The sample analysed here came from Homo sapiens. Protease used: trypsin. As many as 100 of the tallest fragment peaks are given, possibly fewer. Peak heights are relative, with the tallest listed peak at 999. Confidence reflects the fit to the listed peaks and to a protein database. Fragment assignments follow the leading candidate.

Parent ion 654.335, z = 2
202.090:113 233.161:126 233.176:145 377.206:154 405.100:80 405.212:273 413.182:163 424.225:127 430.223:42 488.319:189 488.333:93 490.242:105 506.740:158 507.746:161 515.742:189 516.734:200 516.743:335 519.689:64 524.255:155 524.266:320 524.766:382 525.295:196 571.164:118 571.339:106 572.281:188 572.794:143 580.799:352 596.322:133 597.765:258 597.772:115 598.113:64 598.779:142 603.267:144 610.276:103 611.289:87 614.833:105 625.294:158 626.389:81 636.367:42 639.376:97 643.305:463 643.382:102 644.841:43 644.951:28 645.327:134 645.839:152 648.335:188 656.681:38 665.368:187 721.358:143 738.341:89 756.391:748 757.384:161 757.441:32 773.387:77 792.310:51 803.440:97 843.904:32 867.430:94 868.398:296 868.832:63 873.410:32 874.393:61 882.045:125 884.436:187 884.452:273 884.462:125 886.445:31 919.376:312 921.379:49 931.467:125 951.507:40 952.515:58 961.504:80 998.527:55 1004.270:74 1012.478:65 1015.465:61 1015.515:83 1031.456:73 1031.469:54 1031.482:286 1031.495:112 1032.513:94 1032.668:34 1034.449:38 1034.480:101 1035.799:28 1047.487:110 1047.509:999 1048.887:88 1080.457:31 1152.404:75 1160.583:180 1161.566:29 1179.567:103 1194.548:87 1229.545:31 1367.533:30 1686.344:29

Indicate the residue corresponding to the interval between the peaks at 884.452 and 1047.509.
The gap is 163.057, which matches tyrosine (Y), residue mass 163.063.

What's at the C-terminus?
Lysine (K).

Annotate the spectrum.
a(2) 233.161
y(3) 377.206
internal-LYQ 405.212
b(3) 424.225
b(8)-18(2+) 507.746
y(8)-17(2+) 515.742
y(8)(2+) 524.255
b(9)-18(2+) 572.281
y(9)(2+) 580.799
y(5)-18 625.294
y(5) 643.305
prec-18(2+) 645.327
b(5)-17 648.335
b(5) 665.368
y(6) 756.391
y(7)-17 867.430
y(7) 884.452
b(7) 931.467
b(8) 1032.513
y(8) 1047.509
y(9) 1160.583
b(9) 1161.566

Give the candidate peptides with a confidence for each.
FLYQLHETEK
Estimated probability: 99%
Other possibilities: none close

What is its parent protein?
U5 small nuclear ribonucleoprotein 200 kDa helicase (SNRNP200, O75643), residues 359 to 368.